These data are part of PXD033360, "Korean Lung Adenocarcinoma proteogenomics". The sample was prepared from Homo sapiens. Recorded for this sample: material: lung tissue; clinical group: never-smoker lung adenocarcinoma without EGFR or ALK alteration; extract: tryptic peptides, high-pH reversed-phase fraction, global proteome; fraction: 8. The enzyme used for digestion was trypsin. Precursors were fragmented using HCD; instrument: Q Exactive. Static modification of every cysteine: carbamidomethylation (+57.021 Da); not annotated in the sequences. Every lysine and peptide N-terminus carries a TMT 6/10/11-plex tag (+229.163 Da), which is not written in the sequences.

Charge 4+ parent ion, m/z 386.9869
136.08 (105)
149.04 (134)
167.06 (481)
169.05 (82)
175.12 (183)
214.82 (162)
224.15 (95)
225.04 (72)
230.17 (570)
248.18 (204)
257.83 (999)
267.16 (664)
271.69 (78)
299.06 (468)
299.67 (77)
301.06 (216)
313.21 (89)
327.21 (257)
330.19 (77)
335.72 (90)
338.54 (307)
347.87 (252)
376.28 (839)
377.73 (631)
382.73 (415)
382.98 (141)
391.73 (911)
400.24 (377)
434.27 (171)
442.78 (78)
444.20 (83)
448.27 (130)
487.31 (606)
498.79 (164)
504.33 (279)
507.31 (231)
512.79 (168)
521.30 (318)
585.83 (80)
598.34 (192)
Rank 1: RRQEIEQK
Chance of being right: 0.95
PTMs: only the fixed ones | Molecular formula: C60[13C]8H119N19[15N]2O19 | Theoretical neutral mass: 1543.9200 Da | Precursor mass error: -1.0 ppm | Intensity explained: 54% | Cleavages seen: 5 of 7 | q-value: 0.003 | Taxon: Homo sapiens
Fragment matches: b4-NH3^2 at 391.73, y1 at 376.28, b4^3 at 267.16, y2-NH3 at 487.31, cleaved tag at 230.17, p-NH3^4 at 382.73, b4^2 at 400.24, b6^2 at 521.30, y2 at 504.33, b3-NH3^2 at 327.21, b6^3 at 347.87, b6-NH3^2 at 512.79, p-NH3^4 iso1 at 382.98, b5-NH3^2 at 448.27, b3^3 at 224.15, b3^2 at 335.72, b2^2 at 271.69